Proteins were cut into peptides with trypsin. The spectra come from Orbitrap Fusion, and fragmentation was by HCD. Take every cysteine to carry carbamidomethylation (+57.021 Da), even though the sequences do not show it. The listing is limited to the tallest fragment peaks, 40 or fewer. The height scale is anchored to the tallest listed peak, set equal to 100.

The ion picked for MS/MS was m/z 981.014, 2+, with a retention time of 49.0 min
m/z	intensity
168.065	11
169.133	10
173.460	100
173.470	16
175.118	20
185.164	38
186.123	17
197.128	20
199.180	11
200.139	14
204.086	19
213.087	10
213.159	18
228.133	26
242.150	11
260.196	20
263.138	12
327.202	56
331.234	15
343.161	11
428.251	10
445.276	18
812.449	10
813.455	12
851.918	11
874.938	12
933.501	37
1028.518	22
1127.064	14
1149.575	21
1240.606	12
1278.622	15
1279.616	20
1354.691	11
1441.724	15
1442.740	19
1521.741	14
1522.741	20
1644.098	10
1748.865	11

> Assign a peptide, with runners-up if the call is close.
VINLDKESEPDIYNAIK
Reliability: confident, 99%
Other contenders: none in contention

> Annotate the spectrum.
185.164	a2
200.139	int. IN-28
213.087	int. PD
213.159	b2
228.133	int. IN
260.196	y2
327.202	b3
331.234	y3
343.161	int. NLD
428.251	y4-17
445.276	y4
812.449	b7
874.938	y15^2
933.501	y8
1028.518	b9
1149.575	y10
1240.606	b11
1278.622	y11
1279.616	y11+i
1521.741	y13
1522.741	y13+i
1748.865	y15

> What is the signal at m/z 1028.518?
m/z 1028.518 represents b9, namely the first 9 residues (VINLDKESE), charge 1+.

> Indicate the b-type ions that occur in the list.
b2, b3, b7, b9 and b11.